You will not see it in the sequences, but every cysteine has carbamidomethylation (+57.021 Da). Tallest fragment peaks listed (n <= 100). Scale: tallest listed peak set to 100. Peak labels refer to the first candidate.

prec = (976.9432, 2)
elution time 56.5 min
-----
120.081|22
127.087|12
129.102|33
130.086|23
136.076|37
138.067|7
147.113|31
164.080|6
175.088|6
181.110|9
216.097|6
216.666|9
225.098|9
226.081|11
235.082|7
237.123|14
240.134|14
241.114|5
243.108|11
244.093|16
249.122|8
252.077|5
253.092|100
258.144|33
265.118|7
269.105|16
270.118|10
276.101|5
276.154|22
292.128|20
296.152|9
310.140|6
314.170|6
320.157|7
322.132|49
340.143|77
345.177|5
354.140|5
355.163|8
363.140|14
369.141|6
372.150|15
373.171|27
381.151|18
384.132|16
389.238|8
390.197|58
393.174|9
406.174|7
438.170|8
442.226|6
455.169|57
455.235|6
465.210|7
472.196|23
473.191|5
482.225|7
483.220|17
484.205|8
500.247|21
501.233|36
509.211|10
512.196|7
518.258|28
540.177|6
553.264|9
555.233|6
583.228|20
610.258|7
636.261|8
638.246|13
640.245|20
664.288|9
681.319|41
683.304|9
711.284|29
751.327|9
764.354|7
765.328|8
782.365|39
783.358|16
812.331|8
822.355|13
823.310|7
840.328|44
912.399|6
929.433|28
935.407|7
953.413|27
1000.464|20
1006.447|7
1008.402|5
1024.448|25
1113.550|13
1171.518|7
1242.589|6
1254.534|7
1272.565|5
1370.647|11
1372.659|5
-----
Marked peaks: [(147.113, "y1"), (276.154, "y2"), (390.197, "y3"), (518.258, "y4"), (681.319, "y5"), (782.365, "y6"), (929.433, "y7"), (1000.464, "y8"), (1113.550, "y9"), (1242.589, "y10"), (1370.647, "y12"), (340.143, "b3"), (455.169, "b4"), (583.228, "b5"), (640.245, "b6"), (711.284, "b7"), (840.328, "b8"), (953.413, "b9"), (1024.448, "b10"), (1171.518, "b11"), (1272.565, "b12"), (129.102, "y1-H2O"), (130.086, "y1-NH3"), (258.144, "y2-H2O"), (373.171, "y3-NH3"), (500.247, "y4-H2O"), (501.233, "y4-NH3"), (664.288, "y5-NH3"), (764.354, "y6-H2O"), (912.399, "y7-NH3"), (322.132, "b3-H2O"), (935.407, "b9-H2O"), (1006.447, "b10-H2O"), (175.088, "a2"), (555.233, "a5"), (812.331, "a8"), (216.097, "internal DQ-CO"), (225.098, "internal HD-CO"), (237.123, "internal TY-CO"), (243.108, "internal QN"), (244.093, "internal DQ"), (249.122, "internal FT"), (253.092, "internal HD"), (265.118, "internal TY"), (269.105, "internal MH"), (292.128, "internal YQ"), (314.170, "internal AEL"), (320.157, "internal AFT"), (354.140, "internal QNE-H2O"), (372.150, "internal QNE"), (381.151, "internal HDQ"), (384.132, "internal MHD"), (393.174, "internal TYQ"), (438.170, "internal HDQG"), (483.220, "internal AFTY"), (120.081, "immonium F"), (136.076, "immonium Y")]
Proposed sequence: AMHDQGAELAFTYQNEK (99%)
Chemical formula: C84H125N23O29S | Theoretical neutral mass: 1951.8734 Da | Error: -0.8 ppm | Matched intensity: 78% | Precursor neutral mass: 1951.872 Da | Residues whose order the peaks leave open: A1-H3

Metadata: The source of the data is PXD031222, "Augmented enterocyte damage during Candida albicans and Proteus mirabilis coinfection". The study covers Candida albicans and Proteus mirabilis HI4320. Sample details: strain: HI4320; medium: KBM cell culture medium; treatment: none (unconditioned medium); time: 5 h. Cleavage enzyme: trypsin. Tandem mass spectra were obtained on Q Exactive HF.